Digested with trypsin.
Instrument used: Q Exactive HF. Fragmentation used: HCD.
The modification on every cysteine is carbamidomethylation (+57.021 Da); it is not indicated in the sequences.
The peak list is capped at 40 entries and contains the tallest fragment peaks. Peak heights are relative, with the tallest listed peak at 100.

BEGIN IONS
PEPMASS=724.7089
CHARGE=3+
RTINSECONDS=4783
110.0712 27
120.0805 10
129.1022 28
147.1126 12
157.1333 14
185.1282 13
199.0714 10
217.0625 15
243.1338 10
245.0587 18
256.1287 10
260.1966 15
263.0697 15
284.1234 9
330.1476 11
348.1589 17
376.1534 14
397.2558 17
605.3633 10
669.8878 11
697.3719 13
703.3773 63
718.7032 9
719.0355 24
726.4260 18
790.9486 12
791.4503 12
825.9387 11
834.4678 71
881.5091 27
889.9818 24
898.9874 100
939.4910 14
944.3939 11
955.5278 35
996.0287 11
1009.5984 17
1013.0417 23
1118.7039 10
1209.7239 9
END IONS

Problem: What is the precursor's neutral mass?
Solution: Mass (neutral) 2171.105 Da, computed as (m/z − 1.00728) × 3.

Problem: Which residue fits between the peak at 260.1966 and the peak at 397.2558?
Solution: Observed difference: 137.0592. Matching residue: histidine (H). Residue mass: 137.0589.

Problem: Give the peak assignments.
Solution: 110.0712 -> Imm-H, 129.1022 -> y1-H2O, 147.1126 -> y1, 199.0714 -> b2-CH4SO, 243.1338 -> int(LE), 245.0587 -> b2-H2O, 260.1966 -> y2, 263.0697 -> b2, 348.1589 -> a3, 376.1534 -> b3, 397.2558 -> y3, 605.3633 -> y10^2, 669.8878 -> y11^2, 703.3773 -> parent-CH4SO^3, 718.7032 -> parent-H2O^3, 719.0355 -> parent-NH3^3, 726.4260 -> y12^2, 790.9486 -> y13^2, 791.4503 -> y13^2 iso1, 834.4678 -> y14^2, 881.5091 -> y7, 889.9818 -> y15-H2O^2, 898.9874 -> y15^2, 955.5278 -> y16^2, 1009.5984 -> y8, 1013.0417 -> y17^2, 1209.7239 -> y10

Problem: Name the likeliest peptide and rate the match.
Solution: M[+15.9949]N[+0.9840]LESEIESLKEELIHLK
How sure: 0.99

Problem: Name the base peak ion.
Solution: The ion y15^2 accounts for m/z 898.9874: the last 15 residues (ESEIESLKEELIHLK), charge 2+.

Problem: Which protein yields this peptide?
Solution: IF rod domain-containing protein (F2P81_011969, A0A6A4ST99), residues 295 to 312 (other genes whose proteins hold it: 2).

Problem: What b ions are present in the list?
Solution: b2 and b3.